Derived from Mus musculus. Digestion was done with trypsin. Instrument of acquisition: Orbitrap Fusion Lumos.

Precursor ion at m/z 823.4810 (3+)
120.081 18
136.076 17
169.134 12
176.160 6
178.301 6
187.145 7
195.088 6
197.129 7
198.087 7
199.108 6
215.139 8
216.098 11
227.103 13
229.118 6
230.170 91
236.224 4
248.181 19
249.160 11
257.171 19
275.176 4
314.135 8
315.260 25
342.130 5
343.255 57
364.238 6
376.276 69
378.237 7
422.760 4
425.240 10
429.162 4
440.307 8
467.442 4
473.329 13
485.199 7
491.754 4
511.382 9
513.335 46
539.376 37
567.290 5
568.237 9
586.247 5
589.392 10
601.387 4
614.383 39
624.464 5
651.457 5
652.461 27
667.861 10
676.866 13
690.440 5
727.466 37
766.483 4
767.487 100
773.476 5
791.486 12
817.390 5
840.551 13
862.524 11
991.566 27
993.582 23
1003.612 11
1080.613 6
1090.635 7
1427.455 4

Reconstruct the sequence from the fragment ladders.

From precursor m/z 823.4810 and charge 3+, the neutral mass comes to 2467.421 Da.

Take water plus a proton (19.018) as the start and read the y series from the C-terminus:
y1 376.276: +357.258 = K(+229.16)
y2 513.335: +137.059 = H
y3 614.383: +101.048 = T
y4 727.466: +113.083 = L/I
y5 840.551: +113.085 = L/I
y6 1003.612: +163.061 = Y
From the end of the y ladder to the whole peptide (MH+): 1464.82 = an unresolved gap

b series, read from the N-terminus, beginning at a proton (1.007):
b1 343.255: +342.248 = L/I with the terminal +229.16
b2 440.307: +97.052 = P
b3 539.376: +99.069 = V
b4 652.461: +113.085 = L/I
b5 767.487: +115.026 = D
b7 993.582: +226.095 = tentatively E + P, order unknown
b8 1080.613: +87.031 = S

b 1080.613 plus y 1003.612 differs from the neutral mass plus two protons by 385.21 = an unresolved gap

Reading, N- to C-terminus: (tmt)-LPVLD<gap 226.095>S<gap 385.21>YLLTHK(tmt) (unresolved stretches are given as masses). Any L could be I.

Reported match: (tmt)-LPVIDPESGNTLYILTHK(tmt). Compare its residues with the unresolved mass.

- PE: calculated 226.095, observed 226.095
- GNTL: calculated 385.196, observed 385.21
The whole peptide comes to 2467.409 Da, against 2467.421 measured.

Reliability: very high
Peak labels: 376.276 is y1, 513.335 is y2, 257.171 is y2++, 614.383 is y3, 727.466 is y4, 364.238 is y4++, 840.551 is y5, 1003.612 is y6, 343.255 is b1, 440.307 is b2, 539.376 is b3, 652.461 is b4, 767.487 is b5, 993.582 is b7, 1080.613 is b8, 315.260 is a1, 511.382 is a3, 624.464 is a4, 169.134 is int PV-CO, 187.145 is int TL-CO, 197.129 is int PV, 198.087 is int NT-H2O, 199.108 is int PE-CO, 215.139 is int TL, 216.098 is int NT, 227.103 is int PE, 229.118 is int ID, 314.135 is int PES, 342.130 is int DPE, 425.240 is int PVID, 429.162 is int DPES, 485.199 is int PESGN, 586.247 is int PESGNT, 136.076 is Y immonium, 230.170 is whole tag